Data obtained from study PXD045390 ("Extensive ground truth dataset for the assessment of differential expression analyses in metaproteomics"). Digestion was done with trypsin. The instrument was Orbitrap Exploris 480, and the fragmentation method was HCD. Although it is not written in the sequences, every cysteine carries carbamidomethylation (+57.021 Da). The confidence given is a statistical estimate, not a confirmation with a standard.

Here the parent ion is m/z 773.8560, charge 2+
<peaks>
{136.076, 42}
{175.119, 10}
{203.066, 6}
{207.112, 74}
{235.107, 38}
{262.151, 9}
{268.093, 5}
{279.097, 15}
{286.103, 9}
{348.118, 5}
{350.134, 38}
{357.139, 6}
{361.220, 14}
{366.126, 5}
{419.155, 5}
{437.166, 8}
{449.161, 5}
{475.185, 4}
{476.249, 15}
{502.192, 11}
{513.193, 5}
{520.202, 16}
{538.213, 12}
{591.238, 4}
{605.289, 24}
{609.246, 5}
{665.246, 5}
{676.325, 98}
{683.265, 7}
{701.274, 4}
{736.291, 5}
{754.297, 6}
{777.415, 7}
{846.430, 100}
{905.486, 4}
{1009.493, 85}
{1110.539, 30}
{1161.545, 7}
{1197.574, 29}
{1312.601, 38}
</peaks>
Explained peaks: 175.119 = y(1), 262.151 = y(2), 361.220 = y(3), 476.249 = y(4), 605.289 = y(5), 676.325 = y(6), 846.430 = y(8), 1009.493 = y(9), 1110.539 = y(10), 1197.574 = y(11), 1312.601 = y(12), 235.107 = b(2), 350.134 = b(3), 437.166 = b(4), 538.213 = b(5), 701.274 = b(6), 419.155 = b(4)-H2O, 520.202 = b(5)-H2O, 683.265 = b(6)-H2O, 754.297 = b(7)-H2O, 207.112 = a(2), 203.066 = internal-DS, 279.097 = internal-YD, 348.118 = internal-YDS-H2O, 366.126 = internal-YDS, 136.076 = Imm-Y
Proposed sequence: AYDSTYAVAEDVSR, probability 99%
Modified residues: none
Molecular formula: C66H99N17O26
Calculated monoisotopic mass: 1545.6947 Da
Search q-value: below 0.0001
Stretches of unproven order: A1-Y2, A7-V8